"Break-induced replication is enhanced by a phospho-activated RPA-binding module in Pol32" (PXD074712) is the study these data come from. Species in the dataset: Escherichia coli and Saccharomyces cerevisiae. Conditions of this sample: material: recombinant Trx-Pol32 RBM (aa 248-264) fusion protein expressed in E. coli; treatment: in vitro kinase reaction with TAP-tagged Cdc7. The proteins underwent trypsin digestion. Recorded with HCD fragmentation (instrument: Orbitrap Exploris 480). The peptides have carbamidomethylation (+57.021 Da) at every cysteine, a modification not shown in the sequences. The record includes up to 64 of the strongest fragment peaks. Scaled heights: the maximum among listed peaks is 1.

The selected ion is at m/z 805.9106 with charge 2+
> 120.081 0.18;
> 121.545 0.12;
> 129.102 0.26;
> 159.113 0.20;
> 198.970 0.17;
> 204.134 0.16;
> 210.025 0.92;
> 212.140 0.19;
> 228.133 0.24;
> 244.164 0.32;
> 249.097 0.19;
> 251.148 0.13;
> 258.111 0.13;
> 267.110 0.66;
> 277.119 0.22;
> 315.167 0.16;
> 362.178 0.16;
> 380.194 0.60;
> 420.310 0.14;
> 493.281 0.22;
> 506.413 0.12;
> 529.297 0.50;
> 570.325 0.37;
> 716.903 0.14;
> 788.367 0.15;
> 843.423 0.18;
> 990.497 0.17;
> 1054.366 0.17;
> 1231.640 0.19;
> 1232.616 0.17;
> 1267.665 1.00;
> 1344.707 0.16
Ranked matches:
1) EHLIQFGGAEPVEGK (99%)
Modifications: none
Molecular formula: C72H111N19O23
Theoretical neutral mass: 1609.8100 Da
Cleavages seen: 7 of 14
Protein: Glucokinase (glk, P0A6V9)
Organism: Escherichia coli
Precursor neutral mass: 1609.807 Da
Residues the ladder does not order: E1-H2, G7-E10, P11-E13, G14-K15
Peak labels: b2 at 267.11, b3 at 380.19, y5 at 529.30, y1-H2O at 129.10, b4 at 493.28, b2-H2O at 249.10, y12 at 1231.64, imm F at 120.08, y9 at 843.42, y10 at 990.50, y2 at 204.13, y13 at 1344.71, b3-H2O at 362.18, y3-H2O at 315.17, int(GAE) at 258.11